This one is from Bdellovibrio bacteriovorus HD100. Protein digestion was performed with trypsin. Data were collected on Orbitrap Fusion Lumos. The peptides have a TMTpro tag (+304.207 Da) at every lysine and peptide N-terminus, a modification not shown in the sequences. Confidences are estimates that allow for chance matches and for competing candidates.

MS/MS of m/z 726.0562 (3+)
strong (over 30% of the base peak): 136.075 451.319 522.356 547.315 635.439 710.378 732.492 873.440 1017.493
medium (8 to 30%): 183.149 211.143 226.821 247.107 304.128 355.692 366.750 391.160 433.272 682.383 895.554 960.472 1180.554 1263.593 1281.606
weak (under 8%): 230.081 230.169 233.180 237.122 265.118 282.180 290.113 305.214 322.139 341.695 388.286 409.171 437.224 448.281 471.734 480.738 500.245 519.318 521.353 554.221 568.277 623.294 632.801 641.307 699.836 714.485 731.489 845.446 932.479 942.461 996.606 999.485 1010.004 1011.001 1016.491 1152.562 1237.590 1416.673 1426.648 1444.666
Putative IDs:
  QNYYSGYTYPLAK (99%)
Modifications: only the fixed ones
Formula: C90[13C]14H152N18[15N]4O28
Calculated mass: 2175.1498 Da
Mass error: -1.4 ppm
Bonds covered: 12 of 12
Source protein: Putative inactivated Zn-dependent peptidase, PMBA ortholog (pmbA, Q6MPA0)
Residues: 169-181
Protein's organism: Bdellovibrio bacteriovorus
Precursor neutral mass: 2175.147 Da
Matched peaks:
Imm-Y	136.075
PL-CO internal	183.149
PL internal	211.143
YT-CO internal	237.122
YT-H2O internal	247.107
YT internal	265.118
PLA internal	282.180
GYT-H2O internal	304.128
intact tag	305.214
GYT internal	322.139
y4++	366.750
SGYT internal	409.171
b1+	433.272
y5++	448.281
y1+	451.319
a2+	519.318
y2+	522.356
b2+	547.315
y3+	635.439
a3+	682.383
b3+	710.378
y4-H2O+	714.485
y4+	732.492
a4+	845.446
b4+	873.440
y5+	895.554
a5+	932.479
b5-H2O+	942.461
b5+	960.472
y6+	996.606
b6-H2O+	999.485
b6+	1017.493
a7+	1152.562
b7+	1180.554
b8-H2O+	1263.593
b8+	1281.606
a9+	1416.673
b9-H2O+	1426.648
b9+	1444.666